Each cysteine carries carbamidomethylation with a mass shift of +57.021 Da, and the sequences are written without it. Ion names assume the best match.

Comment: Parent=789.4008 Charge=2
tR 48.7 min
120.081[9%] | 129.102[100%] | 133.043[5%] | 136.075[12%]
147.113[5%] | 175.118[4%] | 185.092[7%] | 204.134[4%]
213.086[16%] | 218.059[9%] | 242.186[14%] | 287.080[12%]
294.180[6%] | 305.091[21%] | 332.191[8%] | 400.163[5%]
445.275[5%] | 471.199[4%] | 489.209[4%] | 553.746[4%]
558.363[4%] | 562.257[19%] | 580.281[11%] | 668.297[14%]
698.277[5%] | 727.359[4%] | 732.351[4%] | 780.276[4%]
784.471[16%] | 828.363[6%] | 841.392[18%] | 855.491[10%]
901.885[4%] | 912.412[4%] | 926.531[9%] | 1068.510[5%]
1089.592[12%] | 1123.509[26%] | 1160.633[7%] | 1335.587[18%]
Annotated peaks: 129.102 -> y1-18 | 133.043 -> a1 | 136.075 -> imm. Y | 147.113 -> y1 | 204.134 -> y2 | 218.059 -> b2 | 287.080 -> b3-18 | 305.091 -> b3 | 332.191 -> y3 | 400.163 -> b4-18 | 445.275 -> y4 | 471.199 -> b5-18 | 489.209 -> b5 | 558.363 -> y5 | 855.491 -> y8 | 926.531 -> y9 | 1089.592 -> y10 | 1160.633 -> y11
Peptide: CGSLAYAAPELIQGK (very high, 99%)
Molecular formula: C69H112N18O22S
Mass error: -3.1 ppm
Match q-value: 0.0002
Precursor neutral mass: 1576.787 Da
Peptide ends: one end was not made by the enzyme
Stretches of unproven order: C1-G2, A8-E10

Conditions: Sample source (organism): Homo sapiens. Sample conditions: strain: HEK293T; material: cell lysate; extract: anti-FLAG immunoprecipitate, 3×FLAG peptide eluate; time: 48 h after transfection. Cleaved with trypsin. MS/MS on Q Exactive HF, fragmentation by HCD.